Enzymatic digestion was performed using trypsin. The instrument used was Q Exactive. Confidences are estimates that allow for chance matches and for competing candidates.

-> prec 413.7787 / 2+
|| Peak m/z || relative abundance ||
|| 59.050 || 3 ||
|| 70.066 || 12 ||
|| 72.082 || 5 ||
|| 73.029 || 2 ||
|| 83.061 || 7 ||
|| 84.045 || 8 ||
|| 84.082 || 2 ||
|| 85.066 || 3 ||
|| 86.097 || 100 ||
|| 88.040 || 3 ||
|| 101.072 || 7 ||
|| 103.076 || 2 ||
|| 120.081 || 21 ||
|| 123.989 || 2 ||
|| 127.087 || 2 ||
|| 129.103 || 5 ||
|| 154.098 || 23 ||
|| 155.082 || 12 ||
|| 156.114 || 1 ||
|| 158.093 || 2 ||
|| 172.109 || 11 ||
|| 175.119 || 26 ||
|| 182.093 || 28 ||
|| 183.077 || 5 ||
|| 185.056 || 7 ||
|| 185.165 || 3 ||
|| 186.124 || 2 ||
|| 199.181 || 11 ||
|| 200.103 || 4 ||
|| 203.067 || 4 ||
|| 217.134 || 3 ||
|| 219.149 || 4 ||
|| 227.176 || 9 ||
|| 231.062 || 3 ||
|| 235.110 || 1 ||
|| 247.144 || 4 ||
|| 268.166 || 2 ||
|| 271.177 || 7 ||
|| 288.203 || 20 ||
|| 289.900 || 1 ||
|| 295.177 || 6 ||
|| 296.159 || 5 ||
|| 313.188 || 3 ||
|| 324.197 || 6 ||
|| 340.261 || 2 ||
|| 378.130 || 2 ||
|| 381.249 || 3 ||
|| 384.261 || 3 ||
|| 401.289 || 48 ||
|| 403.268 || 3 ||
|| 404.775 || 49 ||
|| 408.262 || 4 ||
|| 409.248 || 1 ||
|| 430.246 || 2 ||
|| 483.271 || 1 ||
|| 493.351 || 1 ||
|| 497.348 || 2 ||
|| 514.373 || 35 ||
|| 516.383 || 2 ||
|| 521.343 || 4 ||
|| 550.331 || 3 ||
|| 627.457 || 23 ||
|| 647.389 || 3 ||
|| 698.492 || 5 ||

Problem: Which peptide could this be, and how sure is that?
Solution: QALLLLR
Confidence in the match: near certain
Lower-ranked matches: none in contention

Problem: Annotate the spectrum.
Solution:
m/z 84.045: Imm-Q-NH3
m/z 86.097: Imm-L/I
m/z 101.072: a1
m/z 158.093: y1-NH3
m/z 172.109: a2
m/z 175.119: y1
m/z 182.093: b2-H2O
m/z 183.077: b2-NH3
m/z 199.181: internal-LL-CO
m/z 200.103: b2
m/z 227.176: internal-LL
m/z 271.177: y2-NH3
m/z 288.203: y2
m/z 295.177: b3-H2O
m/z 296.159: b3-NH3
m/z 313.188: b3
m/z 340.261: internal-LLL
m/z 384.261: y3-NH3
m/z 401.289: y3
m/z 404.775: prec-H2O^2
m/z 408.262: b4-H2O
m/z 409.248: b4-NH3
m/z 497.348: y4-NH3
m/z 514.373: y4
m/z 521.343: b5-H2O
m/z 627.457: y5
m/z 698.492: y6